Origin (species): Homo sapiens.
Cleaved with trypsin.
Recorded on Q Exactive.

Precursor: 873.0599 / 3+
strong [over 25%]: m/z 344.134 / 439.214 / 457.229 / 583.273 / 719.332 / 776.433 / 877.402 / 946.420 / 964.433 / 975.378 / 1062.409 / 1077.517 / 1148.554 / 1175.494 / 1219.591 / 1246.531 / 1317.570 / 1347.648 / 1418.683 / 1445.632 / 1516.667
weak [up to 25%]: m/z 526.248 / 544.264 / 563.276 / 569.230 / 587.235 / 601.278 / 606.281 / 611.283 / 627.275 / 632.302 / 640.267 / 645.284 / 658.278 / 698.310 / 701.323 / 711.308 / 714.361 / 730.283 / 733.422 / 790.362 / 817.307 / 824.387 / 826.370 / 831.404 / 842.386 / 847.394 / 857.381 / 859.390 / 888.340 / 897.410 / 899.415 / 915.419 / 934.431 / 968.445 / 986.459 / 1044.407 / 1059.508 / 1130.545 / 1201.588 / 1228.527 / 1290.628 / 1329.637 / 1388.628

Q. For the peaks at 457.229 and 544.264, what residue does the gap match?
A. The match is serine (S): gap 87.035, residue mass 87.032.

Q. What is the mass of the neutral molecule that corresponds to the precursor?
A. Applying (m/z − 1.00728) × 3 yields 2616.158 Da.

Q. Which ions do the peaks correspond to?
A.
964.433 → y10-H3PO4
439.214 → b4-H2O
1062.409 → y10
1347.648 → y15-H3PO4
1148.554 → y12-H3PO4
1219.591 → y13-H3PO4
1077.517 → y11-H3PO4
1445.632 → y15
1317.570 → y13
1418.683 → y16-H3PO4
457.229 → b4
1175.494 → y11
1246.531 → y12
877.402 → y9-H3PO4
719.332 → y7-H3PO4
583.273 → b6-H2O
1516.667 → y16
975.378 → y9
790.362 → y8-H3PO4
1290.628 → y14-H3PO4
544.264 → b5
1388.628 → y14
857.381 → y19-H2O^2+
526.248 → b5-H2O
888.340 → y8
817.307 → y7
563.276 → y5
632.302 → y6-H3PO4
1044.407 → y10-H2O
1228.527 → y12-H2O
730.283 → y6
601.278 → b6
714.361 → b7

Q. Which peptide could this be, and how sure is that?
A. (ac)-AETLSGLGDSGAAGAAALSSASS(ph)ETGTR 0.90

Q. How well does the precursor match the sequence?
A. The calculated m/z is 873.0590, so the error is +1.0 ppm.

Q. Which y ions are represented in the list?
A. y5, y6, y7, y8, y9, y10, y11, y12, y13, y14, y15 and y16.

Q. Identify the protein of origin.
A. Scaffold attachment factor B1 (SAFB, Q15424), residues 2 to 29.

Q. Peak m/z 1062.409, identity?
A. m/z 1062.409, ion y10, the last 10 residues (SSASSETGTR), charge 1+.